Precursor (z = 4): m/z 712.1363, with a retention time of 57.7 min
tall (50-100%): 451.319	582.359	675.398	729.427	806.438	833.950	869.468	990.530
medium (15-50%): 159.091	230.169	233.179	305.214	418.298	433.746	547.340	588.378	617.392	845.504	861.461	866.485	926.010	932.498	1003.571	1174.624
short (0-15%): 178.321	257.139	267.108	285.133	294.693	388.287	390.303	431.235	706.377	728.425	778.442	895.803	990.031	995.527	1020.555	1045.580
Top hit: [+304.2071]-LEQMPSK[+304.2071]EDAIEHFMK[+304.2071]
Est. probability: 99%
Also possible: none found
Mods: a TMTpro tag on the N-terminus, a TMTpro tag on K7 and a TMTpro tag on K16
Cleavages seen: 12 of 15
Taxon: Homo sapiens
Observed mass: 2844.516 Da
Assignments: internal-HF-CO 257.14, internal-EH 267.11, internal-HF 285.13, intact tag 305.21, a1 390.30, b1 418.30, y4(2+) 433.75, y1 451.32, b2 547.34, y2 582.36, internal-PSK[+304.2071] 617.39, b3 675.40, b13(3+) 706.38, y3 729.43, a4 778.44, b4 806.44, b9(2+) 833.95, internal-PSK[+304.2071]ED 861.46, y4 866.49, b10(2+) 869.47, b11(2+) 926.01, internal-PSK[+304.2071]EDA 932.50, b6 990.53, y5 995.53, y12(2+) 1020.56

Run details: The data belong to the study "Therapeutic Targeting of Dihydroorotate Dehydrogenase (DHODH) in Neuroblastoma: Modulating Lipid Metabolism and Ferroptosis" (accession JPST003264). Derived from Homo sapiens. Sample conditions: strain: SK-N-BE(2)C; material: cells; medium: DMEM with 10% fetal bovine serum; mixed conditions: Regorafenib vs DMSO vehicle, DHODH shRNA knockdown vs LacZ control; fraction: fraction 7. The protein sample was treated with trypsin for digestion. Mass spectrometer Orbitrap Fusion Lumos, fragmentation HCD.